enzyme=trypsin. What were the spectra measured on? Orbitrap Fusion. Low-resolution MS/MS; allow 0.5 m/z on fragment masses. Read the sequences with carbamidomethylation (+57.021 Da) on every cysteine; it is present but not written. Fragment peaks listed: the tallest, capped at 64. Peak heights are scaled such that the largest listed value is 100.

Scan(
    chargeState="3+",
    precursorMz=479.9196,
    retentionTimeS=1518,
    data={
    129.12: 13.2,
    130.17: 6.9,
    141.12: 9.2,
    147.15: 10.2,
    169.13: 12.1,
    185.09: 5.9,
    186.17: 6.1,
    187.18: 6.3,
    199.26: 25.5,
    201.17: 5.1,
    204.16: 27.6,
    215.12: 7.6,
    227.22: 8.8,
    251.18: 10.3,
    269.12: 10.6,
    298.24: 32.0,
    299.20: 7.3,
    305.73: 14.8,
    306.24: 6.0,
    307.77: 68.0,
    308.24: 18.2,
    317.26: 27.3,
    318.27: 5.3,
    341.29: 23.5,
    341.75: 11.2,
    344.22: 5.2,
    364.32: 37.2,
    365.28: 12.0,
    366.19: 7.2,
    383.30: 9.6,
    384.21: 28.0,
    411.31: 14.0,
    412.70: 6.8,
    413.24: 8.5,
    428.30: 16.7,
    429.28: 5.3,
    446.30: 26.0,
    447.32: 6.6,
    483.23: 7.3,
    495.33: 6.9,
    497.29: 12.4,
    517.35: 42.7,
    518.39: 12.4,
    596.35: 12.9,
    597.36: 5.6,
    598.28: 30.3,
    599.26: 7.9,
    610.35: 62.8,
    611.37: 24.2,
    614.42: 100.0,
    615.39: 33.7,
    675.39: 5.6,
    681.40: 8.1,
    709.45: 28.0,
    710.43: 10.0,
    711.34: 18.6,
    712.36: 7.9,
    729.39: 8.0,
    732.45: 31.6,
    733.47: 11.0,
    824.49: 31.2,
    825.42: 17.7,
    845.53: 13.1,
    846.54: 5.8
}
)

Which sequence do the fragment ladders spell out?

Since the precursor at m/z 479.9196 has charge 3+, its neutral mass is 1436.737 Da.

The y series is read from the C-terminus and starts from water plus a proton (19.018):
y1 147.15: +128.13 = K/Q
y2 204.16: +57.01 = G
y3 317.26: +113.10 = L/I
y4 446.30: +129.04 = E
y5 517.35: +71.05 = A
y6 614.42: +97.07 = P
y7 729.39: +114.97 = D
End of the y ladder to MH+: 708.35 = residues not identified by this step

Beginning at a proton (1.007), read the b ions from the N-terminus:
b2 227.22: +226.21 = a gap that could be E + P, or L/I + L/I
b3 364.32: +137.10 = H
b4 495.33: +131.01 = M
b5 610.35: +115.02 = D
b6 709.45: +99.10 = V
b7 824.49: +115.04 = D

The steps fix [226.21 Da]HMDVDPAELG(K/Q), where a mass stands for residues that they leave open. Leu and Ile weigh the same, so both are written L.

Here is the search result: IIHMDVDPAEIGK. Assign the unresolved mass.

Gap 226.21 -> II (226.168)
Total: 1436.733 Da calculated, 1436.737 Da from the precursor.

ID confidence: secure, 99%
Peak labels: 147.15 = y(1)+, 204.16 = y(2)+, 317.26 = y(3)+, 446.30 = y(4)+, 517.35 = y(5)+, 614.42 = y(6)+, 307.77 = y(6)++, 729.39 = y(7)+, 227.22 = b(2)+, 364.32 = b(3)+, 495.33 = b(4)+, 610.35 = b(5)+, 305.73 = b(5)++, 709.45 = b(6)+, 824.49 = b(7)+, 412.70 = b(7)++, 129.12 = y(1)-H2O+, 186.17 = y(2)-H2O+, 187.18 = y(2)-NH3+, 428.30 = y(4)-H2O+, 596.35 = y(6)-H2O+, 199.26 = a(2)+, 447.32 = y(4)+ iso1, 518.39 = y(5)+ iso1, 597.36 = y(6)-H2O+ iso1, 611.37 = b(5)+ iso1, 615.39 = y(6)+ iso1, 710.43 = b(6)+ iso1, 825.42 = b(7)+ iso1